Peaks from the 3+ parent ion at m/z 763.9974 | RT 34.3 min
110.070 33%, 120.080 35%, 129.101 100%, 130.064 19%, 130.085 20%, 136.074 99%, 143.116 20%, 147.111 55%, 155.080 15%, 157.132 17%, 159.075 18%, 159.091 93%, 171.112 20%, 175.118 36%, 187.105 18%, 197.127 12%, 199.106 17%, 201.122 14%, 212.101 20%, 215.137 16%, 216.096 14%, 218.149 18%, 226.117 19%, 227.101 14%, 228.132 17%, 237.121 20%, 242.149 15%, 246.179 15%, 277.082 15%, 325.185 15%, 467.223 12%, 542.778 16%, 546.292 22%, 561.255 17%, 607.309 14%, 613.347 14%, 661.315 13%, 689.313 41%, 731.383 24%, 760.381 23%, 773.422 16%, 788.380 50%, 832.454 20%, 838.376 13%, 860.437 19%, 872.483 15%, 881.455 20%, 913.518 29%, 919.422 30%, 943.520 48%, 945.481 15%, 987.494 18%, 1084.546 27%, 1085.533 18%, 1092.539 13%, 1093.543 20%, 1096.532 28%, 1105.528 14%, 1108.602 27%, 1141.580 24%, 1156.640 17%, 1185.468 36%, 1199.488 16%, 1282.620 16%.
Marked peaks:
110.070 H immonium
143.116 a(2)
159.091 W immonium
171.112 b(2)
175.118 y(1)
561.255 y(4)
689.313 y(5)
788.380 y(6)
838.376 b(9)
919.422 y(7)
1185.468 b(12)
Putative peptide: IGETHDGGATMDWMVQEQER
Estimated probability: 90%
Mods: none
Calculated mass: 2288.9790 Da
Mass error: -3.8 ppm
Share of listed intensity explained: 25%
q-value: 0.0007
Measured neutral mass: 2288.970 Da

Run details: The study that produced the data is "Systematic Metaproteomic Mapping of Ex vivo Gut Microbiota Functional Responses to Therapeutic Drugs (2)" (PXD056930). The sample: organism: human gut metagenome; material: feces (ex vivo cultured gut microbiota). Protein cleavage by trypsin. Which instrument and fragmentation? Orbitrap Exploris 480 and HCD.